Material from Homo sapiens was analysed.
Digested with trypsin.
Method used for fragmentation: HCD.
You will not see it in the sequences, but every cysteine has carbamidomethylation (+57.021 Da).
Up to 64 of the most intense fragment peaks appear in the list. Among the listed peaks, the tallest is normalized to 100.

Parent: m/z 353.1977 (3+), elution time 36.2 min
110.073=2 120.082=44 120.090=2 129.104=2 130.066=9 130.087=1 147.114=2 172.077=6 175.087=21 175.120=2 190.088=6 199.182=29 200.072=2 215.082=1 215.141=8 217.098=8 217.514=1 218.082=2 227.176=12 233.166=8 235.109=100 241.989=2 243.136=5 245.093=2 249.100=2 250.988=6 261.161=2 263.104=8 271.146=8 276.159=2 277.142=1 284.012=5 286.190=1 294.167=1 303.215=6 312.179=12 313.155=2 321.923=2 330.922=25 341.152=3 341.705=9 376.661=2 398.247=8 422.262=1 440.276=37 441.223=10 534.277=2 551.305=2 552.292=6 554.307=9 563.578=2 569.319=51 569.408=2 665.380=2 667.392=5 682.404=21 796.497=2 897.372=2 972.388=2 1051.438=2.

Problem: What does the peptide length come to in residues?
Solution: Number of residues: 8.

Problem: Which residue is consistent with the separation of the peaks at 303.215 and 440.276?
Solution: The match is histidine (H): gap 137.061, residue mass 137.059.

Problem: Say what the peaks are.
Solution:
- 147.114: y1 +K
- 303.215: y2 +R
- 440.276: y3 +H
- 569.319: y4 +E
- 682.404: y5 +L
- 341.705: y5 2+
- 398.247: y6 2+ +L
- 263.104: b2 +DF
- 129.104: y1-H2O
- 130.087: y1-NH3
- 286.190: y2-NH3
- 422.262: y3-H2O
- 551.305: y4-H2O
- 552.292: y4-NH3
- 276.159: y4-H2O 2+
- 665.380: y5-NH3
- 245.093: b2-H2O
- 235.109: a2
- 199.182: int. LL-CO
- 215.141: int. LE-CO
- 227.176: int. LL
- 233.166: int. FL-CO
- 243.136: int. LE
- 261.161: int. FL
- 294.167: int. HR
- 110.073: immonium H
- 120.082: immonium F

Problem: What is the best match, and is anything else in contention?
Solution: DFLLEHRK (99%)

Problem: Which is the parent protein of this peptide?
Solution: Syntaxin-18 (STX18, Q9P2W9), residues 65 to 72.

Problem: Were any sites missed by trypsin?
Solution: 1, on the C-terminal side of R7.

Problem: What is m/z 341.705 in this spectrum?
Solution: The signal at m/z 341.705 corresponds to y5 2+, namely the last 5 residues (LEHRK), charge 2+.

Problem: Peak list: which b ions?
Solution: b2.